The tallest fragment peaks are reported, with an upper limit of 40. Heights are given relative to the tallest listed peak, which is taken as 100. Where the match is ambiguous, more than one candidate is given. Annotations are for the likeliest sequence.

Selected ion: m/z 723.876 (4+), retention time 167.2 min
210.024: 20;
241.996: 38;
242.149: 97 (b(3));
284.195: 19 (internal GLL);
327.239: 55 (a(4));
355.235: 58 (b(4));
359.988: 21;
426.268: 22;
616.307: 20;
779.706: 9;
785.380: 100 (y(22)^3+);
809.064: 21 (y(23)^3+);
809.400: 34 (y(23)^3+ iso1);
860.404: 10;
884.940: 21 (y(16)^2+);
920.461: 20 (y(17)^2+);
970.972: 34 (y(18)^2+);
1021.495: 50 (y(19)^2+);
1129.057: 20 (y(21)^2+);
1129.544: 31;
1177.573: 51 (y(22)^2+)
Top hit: IAGLLAPSQTTAGEADHGKDLATWAEIR
Conf.: probable
Modifications: none; Molecular formula: C126H202N36O42; Calculated mass: 2891.4777 Da; Share of listed intensity explained: 77%; Cleavages seen: 9 of 27; Protein: DNA helicase-related protein (PP_3691, Q88GN0); Location: 1082-1109; Precursor neutral mass: 2891.475 Da; Stretches of unproven order: I1-G3, S8-Q9, G13-R28

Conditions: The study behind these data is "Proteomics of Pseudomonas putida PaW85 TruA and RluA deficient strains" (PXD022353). organism=Pseudomonas putida KT2440. Sample details: strain: PaW85 (KT2440 isogenic); material: whole cells; genotype: truA deletion; medium: M9 glucose + casamino acids; time: mid-log phase. Proteolytic enzyme: trypsin. Mass spectrometer used: LTQ Orbitrap XL.